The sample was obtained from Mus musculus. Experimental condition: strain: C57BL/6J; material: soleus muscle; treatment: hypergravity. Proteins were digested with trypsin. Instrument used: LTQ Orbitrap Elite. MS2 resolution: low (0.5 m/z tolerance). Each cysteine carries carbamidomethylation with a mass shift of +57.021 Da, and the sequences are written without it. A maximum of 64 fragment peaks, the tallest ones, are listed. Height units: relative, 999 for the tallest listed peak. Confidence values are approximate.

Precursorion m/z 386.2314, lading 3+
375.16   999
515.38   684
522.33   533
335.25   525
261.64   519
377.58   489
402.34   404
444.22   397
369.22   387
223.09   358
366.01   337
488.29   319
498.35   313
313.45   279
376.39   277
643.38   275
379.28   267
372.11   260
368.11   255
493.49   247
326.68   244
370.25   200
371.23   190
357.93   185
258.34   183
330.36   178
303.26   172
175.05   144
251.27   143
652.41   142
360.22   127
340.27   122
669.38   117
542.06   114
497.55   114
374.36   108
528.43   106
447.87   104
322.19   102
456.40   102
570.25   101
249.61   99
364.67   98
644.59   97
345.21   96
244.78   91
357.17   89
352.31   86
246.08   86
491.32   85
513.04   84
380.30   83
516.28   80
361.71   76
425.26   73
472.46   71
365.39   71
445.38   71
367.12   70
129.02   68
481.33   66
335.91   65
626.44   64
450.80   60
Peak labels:
m/z 175.05: y1
m/z 246.08: y2
m/z 375.16: y3
m/z 488.29: y4
m/z 244.78: y4^2
m/z 330.36: y5^2
m/z 450.80: y7^2
m/z 129.02: b2^2
m/z 498.35: b4
m/z 249.61: b4^2
m/z 669.38: b5
m/z 335.25: b5^2
m/z 261.64: b6^3
m/z 456.40: b7^2
m/z 357.17: y3-18
m/z 352.31: b3-18
m/z 481.33: b4-17
Best candidate: KQIQK[Carbamyl]LEAR
Posterior probability: 45%
Runners-up: KQLQK[Carbamyl]LEAR 45%
These differ only by I and L, which have the same mass.
Precursor neutral mass: 1155.672 Da